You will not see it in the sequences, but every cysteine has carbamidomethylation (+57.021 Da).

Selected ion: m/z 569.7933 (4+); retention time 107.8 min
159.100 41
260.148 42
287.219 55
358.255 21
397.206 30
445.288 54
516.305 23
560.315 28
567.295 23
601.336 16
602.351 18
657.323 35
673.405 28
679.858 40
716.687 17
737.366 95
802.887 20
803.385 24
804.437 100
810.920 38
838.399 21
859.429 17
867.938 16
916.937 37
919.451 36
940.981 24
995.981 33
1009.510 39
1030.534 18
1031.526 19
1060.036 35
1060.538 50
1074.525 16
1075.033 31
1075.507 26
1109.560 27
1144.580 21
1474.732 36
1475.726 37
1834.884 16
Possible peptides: {"LRASDIMEPNLTYVYPHTR": 0.99}
Modified residues: none
Formula: C101H158N28O30S
Theoretical neutral mass: 2275.1419 Da
Bond coverage: 13 of 18
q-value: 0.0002
Neutral mass: 2275.144 Da
Ion assignments:
159.100 41 z1
260.148 42 z2
287.219 55 c2
358.255 21 c3
397.206 30 z3
445.288 54 c4
516.305 23 ?
560.315 28 c5
567.295 23 z9++
601.336 16 ?
602.351 18 ?
657.323 35 z5
673.405 28 c6
679.858 40 c12++
716.687 17 ?
737.366 95 z12++
802.887 20 z13++
803.385 24 z13++ 13C
804.437 100 c7
810.920 38 c14++
838.399 21 ?
859.429 17 z14++
867.938 16 ?
916.937 37 z15++
919.451 36 z7
940.981 24 c16++
995.981 33 z17++
1009.510 39 c17++
1030.534 18 c9
1031.526 19 ?
1060.036 35 c18++
1060.538 50 c18++ 13C
1074.525 16 ?
1075.033 31 ?
1075.507 26 ?
1109.560 27 ?
1144.580 21 c10
1474.732 36 z12+H
1475.726 37 z12+H 13C
1834.884 16 ?

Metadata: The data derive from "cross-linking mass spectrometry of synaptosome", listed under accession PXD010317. The origin of the sample is Mus musculus. Sample details: run type: fraction series; strain: C57BL/6; material: hippocampus; extract: synaptosome fraction; treatment: DSSO cross-linking; fraction: SCX fraction 19. Enzyme used for proteolysis: trypsin. Fragmentation by ETD; spectra measured on LTQ Orbitrap Elite.